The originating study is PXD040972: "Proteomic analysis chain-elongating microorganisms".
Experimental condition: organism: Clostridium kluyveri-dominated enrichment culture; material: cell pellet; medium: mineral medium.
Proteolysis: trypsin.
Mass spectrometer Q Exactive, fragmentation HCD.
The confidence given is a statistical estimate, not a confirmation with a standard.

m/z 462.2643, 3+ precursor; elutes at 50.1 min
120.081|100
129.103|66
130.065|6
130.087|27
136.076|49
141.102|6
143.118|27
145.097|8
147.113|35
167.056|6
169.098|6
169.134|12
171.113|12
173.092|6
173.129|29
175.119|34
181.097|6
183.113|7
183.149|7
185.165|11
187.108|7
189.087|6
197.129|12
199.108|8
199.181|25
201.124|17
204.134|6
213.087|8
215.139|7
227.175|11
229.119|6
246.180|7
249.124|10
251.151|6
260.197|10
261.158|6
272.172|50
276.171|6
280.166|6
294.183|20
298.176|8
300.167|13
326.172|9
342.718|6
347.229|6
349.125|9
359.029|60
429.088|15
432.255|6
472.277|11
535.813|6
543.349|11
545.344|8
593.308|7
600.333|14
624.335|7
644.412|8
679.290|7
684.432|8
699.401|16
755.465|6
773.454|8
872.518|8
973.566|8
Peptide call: LSNPTVEVLEKR, strong, 90%
Modified residues: none; Elemental formula: C60H105N17O20; Share of listed intensity explained: 14%; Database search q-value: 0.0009
Assigned peaks: y1 175.119, a2 173.129, b2 201.124, y8 973.566, y7 872.518, y4 545.344, y5 644.412, y6 773.454, b2-H2O 183.113, y9++ 535.813, y3 432.255